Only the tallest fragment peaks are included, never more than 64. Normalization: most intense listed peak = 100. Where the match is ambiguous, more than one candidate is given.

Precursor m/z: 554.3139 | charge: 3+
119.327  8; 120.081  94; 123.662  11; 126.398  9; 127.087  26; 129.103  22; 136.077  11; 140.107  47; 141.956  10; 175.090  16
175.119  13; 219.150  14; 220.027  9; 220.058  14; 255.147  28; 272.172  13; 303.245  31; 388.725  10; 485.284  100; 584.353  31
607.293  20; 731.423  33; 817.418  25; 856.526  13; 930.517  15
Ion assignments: 175.119: y1 +R; 272.172: y2 +P; 485.284: y5 +GGV; 584.353: y6 +V; 731.423: y7 +F; 607.293: b5; 930.517: b8 +PLI; 255.147: y2-NH3; 120.081: Imm-F; 136.077: Imm-Y
Top hit: YGK(+56.03)AMPLIFVGGVPR
Probability: 40%
Other possibilities: none of these (60%)

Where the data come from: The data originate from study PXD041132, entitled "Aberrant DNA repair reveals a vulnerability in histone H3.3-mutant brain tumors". The material is from Homo sapiens. Protein cleavage by trypsin. Fragmentation was carried out by HCD, with Q Exactive HF as the instrument.